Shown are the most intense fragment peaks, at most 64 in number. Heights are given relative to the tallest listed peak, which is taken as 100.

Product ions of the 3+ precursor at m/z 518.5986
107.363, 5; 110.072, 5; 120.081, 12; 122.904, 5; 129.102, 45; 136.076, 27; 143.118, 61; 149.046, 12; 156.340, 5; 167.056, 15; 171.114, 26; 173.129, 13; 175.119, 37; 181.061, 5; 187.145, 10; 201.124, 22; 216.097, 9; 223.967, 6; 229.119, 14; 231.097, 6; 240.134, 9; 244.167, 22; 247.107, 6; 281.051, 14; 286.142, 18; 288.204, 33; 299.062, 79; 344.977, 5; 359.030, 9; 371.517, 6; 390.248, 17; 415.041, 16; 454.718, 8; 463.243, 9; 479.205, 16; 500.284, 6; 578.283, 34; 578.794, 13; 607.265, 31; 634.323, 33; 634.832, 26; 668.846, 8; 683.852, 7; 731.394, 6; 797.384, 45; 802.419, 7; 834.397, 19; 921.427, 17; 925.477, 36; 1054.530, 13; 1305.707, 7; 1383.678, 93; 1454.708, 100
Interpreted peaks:
mz,ion
175.119,y(1)
390.248,y(3)
634.323,y(5)
797.384,y(6)
925.477,y(7)
463.243,y(7)++
1054.530,y(8)
578.283,y(9)++
634.832,y(10)++
1383.678,y(11)
1454.708,y(12)
171.114,b(2)
286.142,b(3)
143.118,a(2)
201.124,int. DL-CO
229.119,int. DL
231.097,int. TE
136.076,imm Y
Candidate peptides:
  VADLTEKYEDSKR | 0.99
Modifications: none
Explained intensity: 56%
Cleavages seen: 10 of 12
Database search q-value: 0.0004
Order taken from the database: E9-D10, S11-K12

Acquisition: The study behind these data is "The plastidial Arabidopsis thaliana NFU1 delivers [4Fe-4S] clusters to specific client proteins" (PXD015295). Organism of origin: Arabidopsis thaliana. Recorded for this sample: material: seedlings; time: 14 days; extract: anti-GFP co-immunoprecipitate. Proteins were proteolysed with trypsin. Mass spectrometer used: Q Exactive. Fragment m/z values are singly charged equivalents where a charge could be assigned, and as recorded otherwise.